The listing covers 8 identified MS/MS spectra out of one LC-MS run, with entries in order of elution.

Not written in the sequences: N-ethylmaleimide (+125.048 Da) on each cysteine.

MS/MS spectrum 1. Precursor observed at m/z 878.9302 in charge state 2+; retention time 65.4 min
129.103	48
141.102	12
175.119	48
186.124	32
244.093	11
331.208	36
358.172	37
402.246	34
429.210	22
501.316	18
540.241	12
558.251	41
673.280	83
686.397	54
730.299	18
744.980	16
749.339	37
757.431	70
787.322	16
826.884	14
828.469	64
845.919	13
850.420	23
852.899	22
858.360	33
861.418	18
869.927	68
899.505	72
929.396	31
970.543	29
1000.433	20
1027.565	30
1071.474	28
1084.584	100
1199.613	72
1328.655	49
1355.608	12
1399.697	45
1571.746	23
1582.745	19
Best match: GKGDAEDGGAAAAGQVAGVR (confidence 0.99)
Calculated monoisotopic mass: 1755.8500 Da
Precursor error: -2.4 ppm
Cleavages seen: 16 of 19
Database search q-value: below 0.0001
Peak annotations:
175.119	y1
186.124	b2
244.093	int GDA
331.208	y3
358.172	b4
402.246	y4
429.210	b5
501.316	y5
540.241	b6-18
558.251	b6
673.280	b7
686.397	y7
730.299	b8
757.431	y8
787.322	b9
828.469	y9
850.420	y19^2
858.360	b10
869.927	prec-18^2
899.505	y10
929.396	b11
970.543	y11
1000.433	b12
1027.565	y12
1071.474	b13
1084.584	y13
1199.613	y14
1328.655	y15
1355.608	b16
1399.697	y16
1571.746	y18
1582.745	b19

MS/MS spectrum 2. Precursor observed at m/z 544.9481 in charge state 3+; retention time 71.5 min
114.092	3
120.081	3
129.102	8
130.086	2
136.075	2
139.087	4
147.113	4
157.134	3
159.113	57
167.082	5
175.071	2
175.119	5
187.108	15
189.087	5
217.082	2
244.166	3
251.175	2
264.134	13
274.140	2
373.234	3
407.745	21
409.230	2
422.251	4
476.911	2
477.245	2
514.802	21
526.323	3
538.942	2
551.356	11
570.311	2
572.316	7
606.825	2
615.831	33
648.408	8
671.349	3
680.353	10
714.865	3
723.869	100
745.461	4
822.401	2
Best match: SVSESDGTAVIAAGGRR (confidence 0.90)
Calculated monoisotopic mass: 1631.8227 Da
Precursor error: -0.1 ppm
Cleavages seen: 6 of 16
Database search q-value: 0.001
Peak annotations:
159.113	a2
175.119	y1
187.108	b2
189.087	int SE-28
217.082	int SE
274.140	b3
514.802	y11^2
538.942	prec-18^3
570.311	y6-17
572.316	y12^2
606.825	y13-18^2
615.831	y13^2
671.349	y14-18^2
680.353	y14^2
714.865	y15-18^2
723.869	y15^2

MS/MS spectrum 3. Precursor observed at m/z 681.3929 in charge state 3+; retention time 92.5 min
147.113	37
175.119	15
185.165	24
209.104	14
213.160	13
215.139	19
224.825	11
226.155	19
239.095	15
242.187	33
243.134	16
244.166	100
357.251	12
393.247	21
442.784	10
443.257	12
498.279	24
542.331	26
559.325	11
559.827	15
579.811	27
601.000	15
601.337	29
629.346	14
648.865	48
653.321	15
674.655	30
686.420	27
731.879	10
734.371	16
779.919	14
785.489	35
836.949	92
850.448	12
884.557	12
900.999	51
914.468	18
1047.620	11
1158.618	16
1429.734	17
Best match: LKKPINDADYVVSNKIPK (confidence 0.99)
Calculated monoisotopic mass: 2041.1572 Da
Precursor error: -0.1 ppm
Cleavages seen: 10 of 17
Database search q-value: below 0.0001
Peak annotations:
147.113	y1
226.155	y2-18
242.187	b2
244.166	y2
357.251	y3
393.247	y7^2
442.784	y8^2
498.279	b9^2
579.811	b10^2
601.000	y16^3
601.337	y16^3 iso1
629.346	b11^2
686.420	y6
731.879	y13^2
785.489	y7
836.949	y15^2
884.557	y8
900.999	y16^2
1047.620	y9
1158.618	b10

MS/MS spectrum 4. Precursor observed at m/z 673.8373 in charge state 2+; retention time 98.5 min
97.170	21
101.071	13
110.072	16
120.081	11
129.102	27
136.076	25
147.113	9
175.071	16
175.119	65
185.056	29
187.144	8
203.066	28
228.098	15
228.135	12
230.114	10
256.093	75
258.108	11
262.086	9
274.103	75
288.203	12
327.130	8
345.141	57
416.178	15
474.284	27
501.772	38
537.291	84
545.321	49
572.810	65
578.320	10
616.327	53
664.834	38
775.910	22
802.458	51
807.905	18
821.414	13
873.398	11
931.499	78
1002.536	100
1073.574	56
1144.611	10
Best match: DSAAAEEKAWLR (confidence 0.99)
Calculated monoisotopic mass: 1345.6626 Da
Precursor error: -1.9 ppm
Cleavages seen: 10 of 11
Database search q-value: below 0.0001
Peak annotations:
175.071	a2
175.119	y1
185.056	b2-18
203.066	b2
230.114	int SAA
256.093	b3-18
274.103	b3
288.203	y2
327.130	b4-18
345.141	b4
416.178	b5
474.284	y3
501.772	y8^2
537.291	y9^2
545.321	y4
572.810	y10^2
616.327	y11^2
664.834	prec-18^2
802.458	y6
873.398	b9
931.499	y7
1002.536	y8
1073.574	y9
1144.611	y10

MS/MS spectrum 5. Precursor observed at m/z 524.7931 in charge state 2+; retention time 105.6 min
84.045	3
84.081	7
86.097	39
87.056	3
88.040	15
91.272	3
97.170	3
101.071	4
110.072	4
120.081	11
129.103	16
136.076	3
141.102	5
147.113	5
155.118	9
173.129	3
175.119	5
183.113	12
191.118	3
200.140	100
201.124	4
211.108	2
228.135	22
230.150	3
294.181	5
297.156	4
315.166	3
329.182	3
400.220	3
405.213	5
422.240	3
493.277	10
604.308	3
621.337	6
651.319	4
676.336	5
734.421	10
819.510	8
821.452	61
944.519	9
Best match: NISLQAQFK (confidence 0.99)
Calculated monoisotopic mass: 1047.5713 Da
Precursor error: +0.3 ppm
Cleavages seen: 7 of 8
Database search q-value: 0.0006
Peak annotations:
84.045	Q-17 immonium
84.081	K-17 immonium
86.097	L/I immonium
87.056	a1
101.071	Q immonium
120.081	F immonium
129.103	y1-18
147.113	y1
173.129	int IS-28
183.113	int IS-18
200.140	a2
201.124	int IS
211.108	b2-17
228.135	b2
294.181	y2
297.156	b3-18
315.166	b3
329.182	int SLQ
400.220	int SLQA
405.213	y3-17
422.240	y3
493.277	y4
604.308	y5-17
621.337	y5
734.421	y6
821.452	y7

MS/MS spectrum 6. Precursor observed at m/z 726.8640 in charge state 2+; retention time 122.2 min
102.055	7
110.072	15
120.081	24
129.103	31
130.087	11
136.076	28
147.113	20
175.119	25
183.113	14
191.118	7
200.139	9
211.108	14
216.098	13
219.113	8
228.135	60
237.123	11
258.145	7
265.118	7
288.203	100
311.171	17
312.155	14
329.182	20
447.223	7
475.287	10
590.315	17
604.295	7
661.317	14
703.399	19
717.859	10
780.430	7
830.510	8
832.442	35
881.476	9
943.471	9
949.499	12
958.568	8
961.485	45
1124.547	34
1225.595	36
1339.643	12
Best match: INTYEEIDNTLK (confidence 0.99)
Calculated monoisotopic mass: 1451.7144 Da
Precursor error: -0.6 ppm
Cleavages seen: 9 of 11
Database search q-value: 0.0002
Peak annotations:
102.055	E immonium
129.103	y1-18
130.087	y1-17
136.076	Y immonium
147.113	y1
200.139	a2
211.108	b2-17
216.098	int NT
228.135	b2
237.123	int TY-28
265.118	int TY
311.171	b3-18
312.155	b3-17
329.182	b3
475.287	y4
590.315	y5
604.295	y10-18^2
661.317	y11-18^2
703.399	y6
717.859	prec-18^2
832.442	y7
943.471	y8-18
961.485	y8
1124.547	y9
1225.595	y10
1339.643	y11

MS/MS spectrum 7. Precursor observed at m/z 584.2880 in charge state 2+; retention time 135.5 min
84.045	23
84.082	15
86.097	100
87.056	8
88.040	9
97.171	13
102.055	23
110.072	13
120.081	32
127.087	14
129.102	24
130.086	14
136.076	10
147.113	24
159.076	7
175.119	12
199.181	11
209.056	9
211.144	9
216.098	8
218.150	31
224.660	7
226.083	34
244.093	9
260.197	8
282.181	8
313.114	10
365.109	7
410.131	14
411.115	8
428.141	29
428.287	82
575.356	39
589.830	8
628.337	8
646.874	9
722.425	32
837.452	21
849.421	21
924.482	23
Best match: ENSDFFPLAK (confidence 0.99)
Calculated monoisotopic mass: 1166.5608 Da
Precursor error: +0.6 ppm
Cleavages seen: 7 of 9
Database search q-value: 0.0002
Peak annotations:
84.045	E-18 immonium
84.082	K-17 immonium
86.097	L/I immonium
87.056	N immonium
88.040	D immonium
102.055	a1
120.081	F immonium
129.102	y1-18
130.086	y1-17
147.113	y1
211.144	int PL
216.098	a2
218.150	y2
226.083	b2-18
244.093	b2
282.181	int PLA
313.114	b3-18
428.141	b4-18
428.287	y4
575.356	y5
722.425	y6
837.452	y7
924.482	y8

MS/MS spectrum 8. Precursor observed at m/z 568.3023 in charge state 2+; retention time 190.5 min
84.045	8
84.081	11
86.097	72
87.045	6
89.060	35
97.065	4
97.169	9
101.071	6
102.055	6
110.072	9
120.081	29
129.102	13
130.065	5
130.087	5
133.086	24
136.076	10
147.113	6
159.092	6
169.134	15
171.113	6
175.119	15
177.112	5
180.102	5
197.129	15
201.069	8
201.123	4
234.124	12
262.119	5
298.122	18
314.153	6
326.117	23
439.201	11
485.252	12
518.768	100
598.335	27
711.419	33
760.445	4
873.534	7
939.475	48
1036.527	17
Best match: VPCILFYR (confidence 0.99)
Calculated monoisotopic mass: 1134.5896 Da
Precursor error: +0.4 ppm
Cleavages seen: 6 of 7
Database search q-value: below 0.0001
Peak annotations:
86.097	L/I immonium
120.081	F immonium
136.076	Y immonium
169.134	a2
175.119	y1
197.129	b2
298.122	int PC-28
326.117	int PC
439.201	int PCI
485.252	y3
518.768	y7^2
598.335	y4
711.419	y5
939.475	y6
1036.527	y7

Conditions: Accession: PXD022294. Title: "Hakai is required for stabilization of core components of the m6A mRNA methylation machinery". This one is from Drosophila melanogaster. Sample details: strain: S2R+; material: cells; genotype: control knockdown (lacZ dsRNA). Protease: trypsin. The instrument was Q Exactive Plus, and the fragmentation method was HCD.